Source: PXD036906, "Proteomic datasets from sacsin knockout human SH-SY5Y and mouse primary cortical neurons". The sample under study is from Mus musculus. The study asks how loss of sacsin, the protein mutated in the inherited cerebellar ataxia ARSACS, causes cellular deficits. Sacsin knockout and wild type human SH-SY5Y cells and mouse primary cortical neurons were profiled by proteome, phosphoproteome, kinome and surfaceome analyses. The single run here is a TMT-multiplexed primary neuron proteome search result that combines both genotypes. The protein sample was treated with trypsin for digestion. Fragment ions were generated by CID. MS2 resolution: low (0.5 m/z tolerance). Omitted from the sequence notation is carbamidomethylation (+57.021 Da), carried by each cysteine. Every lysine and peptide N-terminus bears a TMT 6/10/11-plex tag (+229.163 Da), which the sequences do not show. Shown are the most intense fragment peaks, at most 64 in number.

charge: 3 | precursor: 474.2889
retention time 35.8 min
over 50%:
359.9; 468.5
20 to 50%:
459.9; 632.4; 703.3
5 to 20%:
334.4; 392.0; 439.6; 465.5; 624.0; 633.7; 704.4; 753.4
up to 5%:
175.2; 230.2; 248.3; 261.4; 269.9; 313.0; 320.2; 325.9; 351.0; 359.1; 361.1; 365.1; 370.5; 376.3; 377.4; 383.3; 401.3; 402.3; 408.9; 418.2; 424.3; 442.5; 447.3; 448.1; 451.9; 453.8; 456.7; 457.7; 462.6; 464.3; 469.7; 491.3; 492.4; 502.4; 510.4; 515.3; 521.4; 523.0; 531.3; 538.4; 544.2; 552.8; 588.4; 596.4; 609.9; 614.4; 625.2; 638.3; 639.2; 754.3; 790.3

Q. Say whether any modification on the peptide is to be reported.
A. The answer is no.

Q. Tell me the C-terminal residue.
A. Arginine, symbol R.

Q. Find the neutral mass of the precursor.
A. 1419.845 Da, the result of (m/z minus 1.00728) times 3.

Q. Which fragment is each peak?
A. 359.9 is y4++ | 468.5 is precursor-H2O+++ | 703.3 is b5 | 624.0 is b8++ | 704.4 is b5 13C | 531.3 is b3 | 175.2 is y1 | 552.8 is y8++

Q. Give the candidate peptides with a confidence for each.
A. STLGDSVKR
P(correct): 0.98
Other possibilities: none found

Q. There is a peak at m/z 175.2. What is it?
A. m/z 175.2 is y1: the last residue (R), charge 1+.